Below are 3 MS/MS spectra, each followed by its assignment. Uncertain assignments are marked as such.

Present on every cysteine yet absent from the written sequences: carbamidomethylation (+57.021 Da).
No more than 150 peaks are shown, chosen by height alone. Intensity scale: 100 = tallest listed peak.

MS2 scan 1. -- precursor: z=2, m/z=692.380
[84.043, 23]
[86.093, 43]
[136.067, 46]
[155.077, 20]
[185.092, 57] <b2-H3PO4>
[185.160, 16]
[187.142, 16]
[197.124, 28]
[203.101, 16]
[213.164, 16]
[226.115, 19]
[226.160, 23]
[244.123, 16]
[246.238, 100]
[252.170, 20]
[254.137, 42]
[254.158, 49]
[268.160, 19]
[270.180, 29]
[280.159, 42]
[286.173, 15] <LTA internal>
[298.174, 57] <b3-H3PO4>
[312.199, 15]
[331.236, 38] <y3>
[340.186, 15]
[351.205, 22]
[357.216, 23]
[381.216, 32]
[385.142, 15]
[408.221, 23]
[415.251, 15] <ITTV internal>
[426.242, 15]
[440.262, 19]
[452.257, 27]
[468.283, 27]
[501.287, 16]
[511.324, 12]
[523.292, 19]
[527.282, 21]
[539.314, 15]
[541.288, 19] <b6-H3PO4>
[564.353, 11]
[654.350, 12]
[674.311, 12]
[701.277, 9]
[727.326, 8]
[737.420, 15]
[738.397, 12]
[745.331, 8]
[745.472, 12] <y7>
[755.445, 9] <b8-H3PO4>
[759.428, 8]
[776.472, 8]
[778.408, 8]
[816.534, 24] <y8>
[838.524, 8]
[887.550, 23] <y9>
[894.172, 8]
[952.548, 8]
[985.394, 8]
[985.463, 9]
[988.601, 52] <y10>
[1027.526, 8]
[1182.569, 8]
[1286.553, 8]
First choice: T[+79.9663]TLTAAITTVLAK
Reliability: favoured
Other contenders: TT[+79.9663]LTAAITTVLAK (outside chance)
The fragments leave the site open.
Observed mass: 1382.745 Da

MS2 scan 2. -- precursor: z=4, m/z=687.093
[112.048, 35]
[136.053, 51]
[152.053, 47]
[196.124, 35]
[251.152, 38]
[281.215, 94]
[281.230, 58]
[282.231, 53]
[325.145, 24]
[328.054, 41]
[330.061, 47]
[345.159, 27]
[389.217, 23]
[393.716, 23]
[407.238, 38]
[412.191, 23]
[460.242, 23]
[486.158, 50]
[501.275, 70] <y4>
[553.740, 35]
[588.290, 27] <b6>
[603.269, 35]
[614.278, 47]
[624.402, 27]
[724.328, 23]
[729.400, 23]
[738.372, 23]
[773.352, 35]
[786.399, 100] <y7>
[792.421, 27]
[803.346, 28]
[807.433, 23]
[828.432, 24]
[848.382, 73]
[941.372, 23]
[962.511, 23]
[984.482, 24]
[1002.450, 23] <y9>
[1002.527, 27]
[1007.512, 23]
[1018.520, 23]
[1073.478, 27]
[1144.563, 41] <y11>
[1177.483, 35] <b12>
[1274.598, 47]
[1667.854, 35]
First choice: NMITGAAQM[+15.9949]DGAILVVAATDGPMPQTR
Reliability: uncertain
Other contenders: NM[+15.9949]ITGAAQMDGAILVVAATDGPMPQTR (outside chance)
The fragments leave the site open.
Observed mass: 2744.343 Da

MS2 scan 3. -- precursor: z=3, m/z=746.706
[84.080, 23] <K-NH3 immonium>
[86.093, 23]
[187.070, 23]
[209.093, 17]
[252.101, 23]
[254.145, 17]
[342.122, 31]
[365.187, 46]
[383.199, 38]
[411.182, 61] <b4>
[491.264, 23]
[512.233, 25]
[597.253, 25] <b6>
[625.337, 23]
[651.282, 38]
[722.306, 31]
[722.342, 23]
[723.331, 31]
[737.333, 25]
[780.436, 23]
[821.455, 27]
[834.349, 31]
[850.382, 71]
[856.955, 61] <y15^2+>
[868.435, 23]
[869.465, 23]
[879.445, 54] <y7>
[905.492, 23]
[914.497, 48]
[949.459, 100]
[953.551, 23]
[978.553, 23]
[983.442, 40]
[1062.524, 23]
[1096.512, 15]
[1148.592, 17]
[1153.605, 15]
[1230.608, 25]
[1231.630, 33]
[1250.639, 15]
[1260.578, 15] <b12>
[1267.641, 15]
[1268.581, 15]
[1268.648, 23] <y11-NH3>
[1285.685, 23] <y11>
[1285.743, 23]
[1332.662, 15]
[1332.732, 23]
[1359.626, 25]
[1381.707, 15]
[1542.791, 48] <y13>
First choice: [-17.0265]-QDAIDAVEQHGIVFIDEIDK
Reliability: probable
Cleavages seen: 7 of 19
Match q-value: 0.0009
Observed mass: 2237.096 Da

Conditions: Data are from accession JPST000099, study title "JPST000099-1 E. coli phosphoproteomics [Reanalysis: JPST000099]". Source organism: Escherichia coli. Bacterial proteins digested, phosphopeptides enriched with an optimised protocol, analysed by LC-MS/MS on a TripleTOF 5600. Digestion: trypsin. Recorded on TripleTOF 5600.